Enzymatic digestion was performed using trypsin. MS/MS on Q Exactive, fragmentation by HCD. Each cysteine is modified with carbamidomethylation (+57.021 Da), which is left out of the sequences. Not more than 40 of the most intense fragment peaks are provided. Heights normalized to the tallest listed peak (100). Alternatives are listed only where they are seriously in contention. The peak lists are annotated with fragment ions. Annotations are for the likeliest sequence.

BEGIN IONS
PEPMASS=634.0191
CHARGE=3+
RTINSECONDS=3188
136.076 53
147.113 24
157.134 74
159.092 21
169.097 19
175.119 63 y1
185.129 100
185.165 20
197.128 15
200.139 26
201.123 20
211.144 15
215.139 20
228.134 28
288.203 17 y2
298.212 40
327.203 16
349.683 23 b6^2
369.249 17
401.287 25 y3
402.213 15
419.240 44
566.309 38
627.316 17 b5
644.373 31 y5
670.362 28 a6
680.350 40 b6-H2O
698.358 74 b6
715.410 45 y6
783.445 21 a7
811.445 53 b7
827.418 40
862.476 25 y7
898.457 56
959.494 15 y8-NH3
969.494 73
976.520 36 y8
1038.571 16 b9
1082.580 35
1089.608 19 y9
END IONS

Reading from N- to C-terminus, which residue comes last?
R = arginine.

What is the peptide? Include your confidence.
RLNENAILNFAQDILR
Estimated probability: 0.99
Probable second peptide in the scan: ALLAAFNFPFR (2+, m/z 633.85): b2 185.129, b3 298.212, b4 369.249, y3 419.240, y4 566.309, y6 827.418, y7 898.457, y8 969.494, y9 1082.580